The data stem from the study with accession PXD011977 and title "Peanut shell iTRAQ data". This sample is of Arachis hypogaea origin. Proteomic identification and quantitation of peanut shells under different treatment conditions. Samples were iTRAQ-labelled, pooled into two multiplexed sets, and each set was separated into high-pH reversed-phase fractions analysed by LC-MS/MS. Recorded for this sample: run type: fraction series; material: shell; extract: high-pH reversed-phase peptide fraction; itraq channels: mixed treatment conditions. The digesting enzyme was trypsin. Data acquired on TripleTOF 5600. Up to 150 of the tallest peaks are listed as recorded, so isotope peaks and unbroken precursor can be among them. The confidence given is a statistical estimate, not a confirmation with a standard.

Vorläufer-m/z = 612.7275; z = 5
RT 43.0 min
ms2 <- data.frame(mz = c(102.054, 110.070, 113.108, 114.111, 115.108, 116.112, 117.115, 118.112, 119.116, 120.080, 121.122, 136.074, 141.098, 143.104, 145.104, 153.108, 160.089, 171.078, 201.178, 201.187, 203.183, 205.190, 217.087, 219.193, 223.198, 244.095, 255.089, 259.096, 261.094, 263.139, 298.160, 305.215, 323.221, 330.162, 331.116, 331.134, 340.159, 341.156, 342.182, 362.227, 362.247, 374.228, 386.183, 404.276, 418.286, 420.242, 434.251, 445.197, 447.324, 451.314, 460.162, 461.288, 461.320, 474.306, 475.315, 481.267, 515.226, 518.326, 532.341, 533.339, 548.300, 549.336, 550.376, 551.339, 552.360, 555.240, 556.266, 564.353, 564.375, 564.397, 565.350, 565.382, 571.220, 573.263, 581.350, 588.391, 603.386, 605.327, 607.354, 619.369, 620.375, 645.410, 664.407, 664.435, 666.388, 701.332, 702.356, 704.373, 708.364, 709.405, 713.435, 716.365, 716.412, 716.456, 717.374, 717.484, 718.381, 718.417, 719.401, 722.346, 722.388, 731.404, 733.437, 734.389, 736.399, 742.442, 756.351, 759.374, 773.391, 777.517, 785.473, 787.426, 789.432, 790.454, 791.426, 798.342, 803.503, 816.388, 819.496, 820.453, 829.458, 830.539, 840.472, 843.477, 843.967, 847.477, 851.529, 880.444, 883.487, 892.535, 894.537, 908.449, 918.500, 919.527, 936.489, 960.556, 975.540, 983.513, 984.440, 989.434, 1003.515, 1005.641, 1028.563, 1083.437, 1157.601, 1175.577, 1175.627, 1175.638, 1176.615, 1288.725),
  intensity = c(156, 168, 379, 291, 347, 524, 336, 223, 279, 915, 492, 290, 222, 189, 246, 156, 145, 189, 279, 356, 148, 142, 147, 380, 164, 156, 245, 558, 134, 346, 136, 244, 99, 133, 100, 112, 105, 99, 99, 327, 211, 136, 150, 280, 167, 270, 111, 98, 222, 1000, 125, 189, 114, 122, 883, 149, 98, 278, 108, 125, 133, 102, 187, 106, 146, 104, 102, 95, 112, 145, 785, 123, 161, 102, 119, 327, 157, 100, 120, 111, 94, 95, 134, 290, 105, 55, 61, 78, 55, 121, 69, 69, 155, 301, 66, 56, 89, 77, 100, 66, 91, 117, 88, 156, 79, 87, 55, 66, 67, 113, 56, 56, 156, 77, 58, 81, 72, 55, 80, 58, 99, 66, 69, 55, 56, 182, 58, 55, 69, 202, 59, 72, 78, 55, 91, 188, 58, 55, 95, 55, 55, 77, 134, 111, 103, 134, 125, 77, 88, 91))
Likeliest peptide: [+304.2054]-GLLQSDQELFSTSGADTIDIVNK[+304.2054]
Certainty: probable
Chemical formula: C119[13C]14H219N33[15N]2O46 | Mass error: -8.9 ppm | Bond coverage: 13 of 22 | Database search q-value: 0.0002 | Taxon: Arachis hypogaea | Neutral mass: 3058.601 Da | Stretches of unproven order: Q7-E8, F10-I18
Interpreted peaks:
y1 451.314
y2 565.350
y3 664.435
y4 777.517
y5 892.535
b1 362.227
b2 475.315
b3 588.391
b4 716.456
b5 803.503
b6 918.500
b8 1175.627
b9 1288.725
y10-H2O^2+ 666.388
b5-H2O 785.473
b7-H2O 1028.563
b8-H2O 1157.601
a2 447.324
internal DTI 330.162
internal SDQE 460.162
Imm-E 102.054
reporter ion 113.108
reporter ion 114.111
reporter ion 115.108
reporter ion 116.112
reporter ion 117.115
reporter ion 118.112
reporter ion 119.116
reporter ion 121.122